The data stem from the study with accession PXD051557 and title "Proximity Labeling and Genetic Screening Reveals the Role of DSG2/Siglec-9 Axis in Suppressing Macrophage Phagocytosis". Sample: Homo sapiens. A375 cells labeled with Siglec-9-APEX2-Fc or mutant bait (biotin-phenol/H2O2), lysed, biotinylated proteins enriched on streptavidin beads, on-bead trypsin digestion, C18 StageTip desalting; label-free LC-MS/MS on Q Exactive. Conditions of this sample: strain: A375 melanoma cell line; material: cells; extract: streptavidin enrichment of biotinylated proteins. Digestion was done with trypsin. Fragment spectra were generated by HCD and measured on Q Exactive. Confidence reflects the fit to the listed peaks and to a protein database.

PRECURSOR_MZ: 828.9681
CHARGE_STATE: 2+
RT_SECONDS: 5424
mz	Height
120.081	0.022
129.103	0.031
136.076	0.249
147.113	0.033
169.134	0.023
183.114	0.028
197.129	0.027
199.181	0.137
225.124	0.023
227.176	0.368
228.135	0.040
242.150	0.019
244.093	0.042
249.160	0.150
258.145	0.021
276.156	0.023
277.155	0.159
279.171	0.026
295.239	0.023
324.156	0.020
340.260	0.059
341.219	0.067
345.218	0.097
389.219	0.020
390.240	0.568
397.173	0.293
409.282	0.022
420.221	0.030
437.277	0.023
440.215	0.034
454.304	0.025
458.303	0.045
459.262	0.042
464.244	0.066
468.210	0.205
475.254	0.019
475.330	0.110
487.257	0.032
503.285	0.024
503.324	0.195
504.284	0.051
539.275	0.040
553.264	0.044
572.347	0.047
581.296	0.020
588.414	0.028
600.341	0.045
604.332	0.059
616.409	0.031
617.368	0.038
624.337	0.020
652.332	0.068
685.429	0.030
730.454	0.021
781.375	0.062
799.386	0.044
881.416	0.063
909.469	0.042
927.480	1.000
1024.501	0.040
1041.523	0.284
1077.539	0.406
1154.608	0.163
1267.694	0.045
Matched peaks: 147.113 [y1], 276.156 [y2], 503.285 [y4], 604.332 [y5], 927.480 [y8], 464.244 [y8++], 1041.523 [y9], 1154.608 [y10], 1267.694 [y11], 227.176 [b2], 390.240 [b3], 503.324 [b4], 616.409 [b5], 730.454 [b6], 129.103 [y1-H2O], 258.145 [y2-H2O], 909.469 [y8-H2O], 1024.501 [y9-NH3], 199.181 [a2], 475.330 [a4], 588.414 [a5], 228.135 [internal LN], 249.160 [internal LY-CO], 277.155 [internal LY], 324.156 [internal PPE], 341.219 [internal ILN], 504.284 [internal YILN], 553.264 [internal PPETQ], 652.332 [internal PPETQV], 136.076 [imm Y]
Match: LLYILNPPETQVEK
Estimated confidence: secure
Next best: none
Modified residues: none | Chemical formula: C77H125N17O23 | Calculated monoisotopic mass: 1655.9134 Da | Matched intensity: 67% | Bonds covered: 9 of 13 | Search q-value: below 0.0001 | Protein match: E3 ubiquitin-protein ligase RBBP6 (RBBP6, Q7Z6E9) | Residues: 1587-1600